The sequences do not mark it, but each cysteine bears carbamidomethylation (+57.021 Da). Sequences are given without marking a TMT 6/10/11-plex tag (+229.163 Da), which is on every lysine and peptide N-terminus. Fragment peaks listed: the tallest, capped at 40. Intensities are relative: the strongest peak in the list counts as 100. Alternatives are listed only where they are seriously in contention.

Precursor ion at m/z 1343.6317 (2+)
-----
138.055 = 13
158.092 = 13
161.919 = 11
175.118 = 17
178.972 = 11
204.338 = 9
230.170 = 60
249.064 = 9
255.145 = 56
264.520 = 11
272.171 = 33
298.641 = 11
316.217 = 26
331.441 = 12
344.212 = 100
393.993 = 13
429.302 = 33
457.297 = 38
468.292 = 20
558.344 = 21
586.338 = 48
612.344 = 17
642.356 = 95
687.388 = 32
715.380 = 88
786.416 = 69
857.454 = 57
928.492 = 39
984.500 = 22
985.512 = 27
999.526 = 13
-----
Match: NLEEAAAAEQGGGCDQVDSSPVPR, probability 0.99
PTMs: only the fixed ones | Error: -0.6 ppm | Cleavages seen: 13 of 23 | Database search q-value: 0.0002 | Source protein: Inner nuclear membrane protein Man1 (LEMD3, Q9Y2U8) | Position in protein: 333-356 | Taxon: Homo sapiens | Precursor neutral mass: 2685.249 Da | Order not shown by the fragments: E9-D15, Q16-D18, P21-V22
Identified fragments: 175.118 [y1], 272.171 [y2], 468.292 [y4], 642.356 [y6], 984.500 [y9], 344.212 [b1], 457.297 [b2], 586.338 [b3], 715.380 [b4], 786.416 [b5], 857.454 [b6], 928.492 [b7], 999.526 [b8], 158.092 [y1-17], 255.145 [y2-17], 316.217 [a1], 429.302 [a2], 558.344 [a3], 687.388 [a4], 230.170 [tag ion]

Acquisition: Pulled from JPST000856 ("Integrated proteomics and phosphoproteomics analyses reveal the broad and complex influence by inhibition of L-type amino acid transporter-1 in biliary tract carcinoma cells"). Organism: Homo sapiens. The sample: strain: KKU-213; material: biliary tract cancer cells; extract: whole proteome. Protein digestion was performed with trypsin. Mass spectrometer used: Q Exactive.